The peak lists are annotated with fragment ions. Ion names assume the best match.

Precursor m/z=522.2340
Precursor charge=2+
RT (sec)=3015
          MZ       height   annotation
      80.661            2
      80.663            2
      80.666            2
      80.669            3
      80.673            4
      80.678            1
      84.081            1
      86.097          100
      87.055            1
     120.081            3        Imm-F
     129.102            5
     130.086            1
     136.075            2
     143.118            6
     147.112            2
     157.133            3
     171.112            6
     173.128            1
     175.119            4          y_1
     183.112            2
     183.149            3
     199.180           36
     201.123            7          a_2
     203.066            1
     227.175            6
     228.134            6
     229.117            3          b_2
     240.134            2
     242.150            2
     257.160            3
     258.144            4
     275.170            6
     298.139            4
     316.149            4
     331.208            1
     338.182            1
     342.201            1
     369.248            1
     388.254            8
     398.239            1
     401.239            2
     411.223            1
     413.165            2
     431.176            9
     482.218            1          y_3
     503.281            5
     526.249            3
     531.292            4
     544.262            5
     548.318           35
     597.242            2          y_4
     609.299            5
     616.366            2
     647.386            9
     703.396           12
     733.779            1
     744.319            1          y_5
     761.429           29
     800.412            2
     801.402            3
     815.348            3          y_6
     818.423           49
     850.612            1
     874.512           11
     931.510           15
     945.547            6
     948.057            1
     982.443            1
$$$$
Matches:
1) EVAFDFC[+57.0215]R: highly likely, 90%
Mods: carbamidomethylation on C7
Calculated mass: 1042.4542 Da
Matched intensity: 5%
Cleavages seen: 5 of 7
Species: Schistosoma mansoni
Probably mixed in: LLDSLDLQK, charge 2, m/z 522.80; its peaks: y_1 147.112, b_2 227.175, y_2 275.170, b_3 342.201, y_3 388.254, y_4 503.281, y_5 616.366, y_6 703.396, y_7 818.423, y_8 931.510

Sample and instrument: The sample under study is from Schistosoma mansoni. Sample conditions: material: esophageal fragment of adult worm; time: adult, 45 days after mouse infection. Enzyme used for proteolysis: trypsin. Instrument used: Q Exactive HF.